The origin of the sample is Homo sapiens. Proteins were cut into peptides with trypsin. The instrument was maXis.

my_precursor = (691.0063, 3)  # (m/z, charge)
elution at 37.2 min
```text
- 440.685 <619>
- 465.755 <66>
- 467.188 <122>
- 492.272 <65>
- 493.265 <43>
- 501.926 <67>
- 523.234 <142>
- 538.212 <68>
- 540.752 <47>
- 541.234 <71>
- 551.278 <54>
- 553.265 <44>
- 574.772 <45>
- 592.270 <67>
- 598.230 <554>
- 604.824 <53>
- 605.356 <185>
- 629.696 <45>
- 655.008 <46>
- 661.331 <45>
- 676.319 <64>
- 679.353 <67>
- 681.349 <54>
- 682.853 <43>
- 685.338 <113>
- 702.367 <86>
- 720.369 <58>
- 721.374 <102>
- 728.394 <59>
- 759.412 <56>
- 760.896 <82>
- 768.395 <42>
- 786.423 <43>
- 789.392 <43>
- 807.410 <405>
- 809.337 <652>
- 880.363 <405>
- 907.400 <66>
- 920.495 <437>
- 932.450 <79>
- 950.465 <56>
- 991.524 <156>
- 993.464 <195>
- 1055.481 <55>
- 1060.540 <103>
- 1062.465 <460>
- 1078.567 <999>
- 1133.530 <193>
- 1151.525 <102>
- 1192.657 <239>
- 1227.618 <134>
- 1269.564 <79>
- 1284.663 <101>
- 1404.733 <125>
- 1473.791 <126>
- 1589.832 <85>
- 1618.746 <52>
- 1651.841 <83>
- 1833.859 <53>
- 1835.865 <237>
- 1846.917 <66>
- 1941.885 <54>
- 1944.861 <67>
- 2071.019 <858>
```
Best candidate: HVDDMPNALSALSDLHAHK (almost certain, 99%)
Molecular formula: C88H139N27O29S
Mass error: +0.9 ppm
Intensity explained: 69%
Bond coverage: 11 of 18
Protein: Hemoglobin subunit alpha (HBA1, P69905)
Observed mass: 2069.997 Da
Cleavage: one end was not made by the enzyme
Order not shown by the fragments: H1-D4, P6-N7, H16-K19
Fragment annotation:
440.685: b8++
467.188: b4
492.272: y4
540.752: b10++
598.230: b5
605.356: y5
676.319: b13++
685.338: parent-NH3+++
702.367: y6-H2O
720.369: y6
728.394: y14-H2O++
789.392: y7-H2O
807.410: y7
809.337: b7
880.363: b8
920.495: y8
991.524: y9
993.464: b9
1060.540: y10-H2O
1062.465: b10-H2O
1078.567: y10
1151.525: b11
1473.791: y14
2071.019: parent